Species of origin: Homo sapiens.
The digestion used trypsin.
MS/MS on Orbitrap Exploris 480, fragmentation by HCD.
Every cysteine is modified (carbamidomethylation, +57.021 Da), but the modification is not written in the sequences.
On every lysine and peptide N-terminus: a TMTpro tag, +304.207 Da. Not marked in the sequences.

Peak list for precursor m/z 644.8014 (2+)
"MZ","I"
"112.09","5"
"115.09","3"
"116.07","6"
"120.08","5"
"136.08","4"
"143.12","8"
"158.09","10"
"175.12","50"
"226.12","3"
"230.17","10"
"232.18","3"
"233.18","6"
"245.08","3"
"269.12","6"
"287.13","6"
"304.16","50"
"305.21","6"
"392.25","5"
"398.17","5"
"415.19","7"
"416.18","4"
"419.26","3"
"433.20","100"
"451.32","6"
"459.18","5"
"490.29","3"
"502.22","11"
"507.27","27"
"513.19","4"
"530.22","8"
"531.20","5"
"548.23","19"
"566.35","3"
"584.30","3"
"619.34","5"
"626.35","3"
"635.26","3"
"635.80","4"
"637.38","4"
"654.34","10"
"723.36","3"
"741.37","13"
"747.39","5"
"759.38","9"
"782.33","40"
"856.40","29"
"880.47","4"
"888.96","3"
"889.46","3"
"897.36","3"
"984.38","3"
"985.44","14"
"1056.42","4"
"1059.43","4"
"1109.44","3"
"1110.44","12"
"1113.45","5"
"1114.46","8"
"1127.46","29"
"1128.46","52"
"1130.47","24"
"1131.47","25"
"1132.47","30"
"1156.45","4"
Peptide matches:
  SDFSN[+0.9840]EER (99%)
Elemental formula: C47[13C]7H82N12[15N]2O22
Calculated mass: 1287.5904 Da
Intensity explained: 57%
Bond coverage: 7 of 7
Stretches of unproven order: none
Peak identities:
ion	m/z
R-NH3 immonium	112.09
F immonium	120.08
y1-NH3	158.09
y1	175.12
int(N[+0.9840]E)	245.08
y2-NH3	287.13
y2	304.16
intact tag	305.21
b1	392.25
y3-H2O	415.19
y3-NH3	416.18
y3	433.20
b2	507.27
y4-H2O	530.22
y4-NH3	531.20
y4	548.23
a3	626.35
y5	635.26
p-H2O++	635.80
b3	654.34
b4-H2O	723.36
b4	741.37
y6	782.33
b5	856.40
y7	897.36
b6	985.44